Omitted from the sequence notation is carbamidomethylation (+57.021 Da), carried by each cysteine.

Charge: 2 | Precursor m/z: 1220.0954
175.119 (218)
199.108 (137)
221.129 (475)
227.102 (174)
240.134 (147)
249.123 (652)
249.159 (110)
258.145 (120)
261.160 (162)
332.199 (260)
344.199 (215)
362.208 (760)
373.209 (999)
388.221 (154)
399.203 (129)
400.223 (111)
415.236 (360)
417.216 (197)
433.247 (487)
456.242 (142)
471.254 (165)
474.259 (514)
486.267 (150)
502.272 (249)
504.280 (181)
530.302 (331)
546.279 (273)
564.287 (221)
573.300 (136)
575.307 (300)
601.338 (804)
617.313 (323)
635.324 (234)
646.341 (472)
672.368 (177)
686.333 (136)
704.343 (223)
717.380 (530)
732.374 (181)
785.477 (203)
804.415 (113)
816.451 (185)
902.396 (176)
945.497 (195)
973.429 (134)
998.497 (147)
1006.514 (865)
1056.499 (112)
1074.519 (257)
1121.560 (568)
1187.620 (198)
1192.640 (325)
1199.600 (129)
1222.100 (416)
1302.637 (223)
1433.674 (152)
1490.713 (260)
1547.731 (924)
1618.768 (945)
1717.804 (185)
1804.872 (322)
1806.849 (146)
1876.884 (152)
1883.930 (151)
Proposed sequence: TFLAMASVAGGMDIEEVAATTPEK - 0.99
Elemental formula: C105H171N25O37S2
Calculated monoisotopic mass: 2438.1709 Da
Error: +2.2 ppm
Source protein: Succinate--CoA ligase [ADP-forming] subunit beta (sucC, A0ABY6IA98)
Explained peaks: 373.209 y3; 1618.768 y16; 1547.731 y15; 1006.514 b11; 362.208 b3; 249.123 b2; 717.380 y7; 474.259 y4; 433.247 b4; 221.129 a2; 646.341 y6; 415.236 b4-H2O; 617.313 b6-H2O; 1804.872 y18; 575.307 y5; 546.279 b5-H2O; 332.199 internal-FLA; 1490.713 y14; 1074.519 y10; 635.324 b6; 1302.637 y12; 704.343 b7-H2O; 564.287 b5; 344.199 b3-H2O; 1187.620 y11; 945.497 y9; 816.451 y8; 227.102 internal-PE; 261.160 internal-FL; 1433.674 y13; 456.242 y4-H2O; 199.108 internal-TP; 258.145 y2-H2O

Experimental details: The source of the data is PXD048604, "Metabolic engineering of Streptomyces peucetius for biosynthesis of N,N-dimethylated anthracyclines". The sample under study is from Streptomyces peucetius subsp. caesius. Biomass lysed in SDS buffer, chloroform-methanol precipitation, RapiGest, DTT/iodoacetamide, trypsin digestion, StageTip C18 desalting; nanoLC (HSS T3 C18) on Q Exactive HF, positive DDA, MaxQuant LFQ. Protein cleavage by trypsin. MS/MS on Q Exactive HF, fragmentation by HCD.